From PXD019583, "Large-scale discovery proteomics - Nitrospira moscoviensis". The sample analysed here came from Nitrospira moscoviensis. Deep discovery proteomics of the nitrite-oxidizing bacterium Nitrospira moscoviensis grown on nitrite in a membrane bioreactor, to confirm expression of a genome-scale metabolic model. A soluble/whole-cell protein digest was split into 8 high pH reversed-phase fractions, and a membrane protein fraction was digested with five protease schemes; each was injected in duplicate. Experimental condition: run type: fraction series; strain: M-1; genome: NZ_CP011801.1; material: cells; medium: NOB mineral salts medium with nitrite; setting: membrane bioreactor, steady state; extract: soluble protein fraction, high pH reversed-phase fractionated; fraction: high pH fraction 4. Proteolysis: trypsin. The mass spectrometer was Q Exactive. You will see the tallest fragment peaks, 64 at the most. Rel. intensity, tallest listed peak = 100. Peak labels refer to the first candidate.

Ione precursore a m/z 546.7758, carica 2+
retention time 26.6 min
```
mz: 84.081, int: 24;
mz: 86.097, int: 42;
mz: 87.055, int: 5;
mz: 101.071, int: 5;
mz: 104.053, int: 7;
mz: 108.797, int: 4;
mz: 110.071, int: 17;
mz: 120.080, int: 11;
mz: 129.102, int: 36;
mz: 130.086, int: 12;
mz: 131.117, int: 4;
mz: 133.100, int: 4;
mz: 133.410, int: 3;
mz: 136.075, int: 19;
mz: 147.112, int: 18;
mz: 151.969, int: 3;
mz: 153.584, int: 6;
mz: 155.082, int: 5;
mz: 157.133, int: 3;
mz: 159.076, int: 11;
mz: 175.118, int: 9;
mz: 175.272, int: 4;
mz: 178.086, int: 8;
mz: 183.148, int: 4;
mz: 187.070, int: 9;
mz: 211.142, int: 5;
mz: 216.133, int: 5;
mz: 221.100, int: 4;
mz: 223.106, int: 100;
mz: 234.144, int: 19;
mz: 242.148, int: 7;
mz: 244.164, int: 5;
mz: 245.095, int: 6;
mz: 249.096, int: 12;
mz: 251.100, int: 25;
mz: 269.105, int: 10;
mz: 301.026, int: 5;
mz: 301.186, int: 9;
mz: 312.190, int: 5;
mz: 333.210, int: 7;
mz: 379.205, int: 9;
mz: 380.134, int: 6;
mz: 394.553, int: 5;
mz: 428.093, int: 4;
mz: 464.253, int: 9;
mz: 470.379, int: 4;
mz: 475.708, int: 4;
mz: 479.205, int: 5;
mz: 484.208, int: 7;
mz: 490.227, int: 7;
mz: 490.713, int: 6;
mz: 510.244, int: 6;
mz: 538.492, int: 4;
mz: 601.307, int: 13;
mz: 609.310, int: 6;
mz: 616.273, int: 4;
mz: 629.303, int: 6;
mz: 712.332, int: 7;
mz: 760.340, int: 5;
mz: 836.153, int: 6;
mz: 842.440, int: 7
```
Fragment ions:
imm. K-NH3: 84.081
imm. L/I: 86.097
imm. Q: 101.071
imm. M: 104.053
imm. H: 110.071
y1-H2O: 129.102
y1-NH3: 130.086
imm. Y: 136.075
y1: 147.112
y2-H2O: 216.133
a2: 223.106
y2: 234.144
LQ internal: 242.148
b2: 251.100
HM internal: 269.105
y3: 333.210
LQH internal: 379.205
y4: 464.253
LQHM internal: 510.244
y5: 601.307
b5: 629.303
y6-NH3: 712.332
b6: 760.340
y7: 842.440
Sequence: SYLQHMVSK
ID confidence: 0.99
Elemental formula: C48H77N13O14S | Bonds covered: 6 of 8 | Measured neutral mass: 1091.537 Da | Order not shown by the fragments: S1-Y2, L3-Q4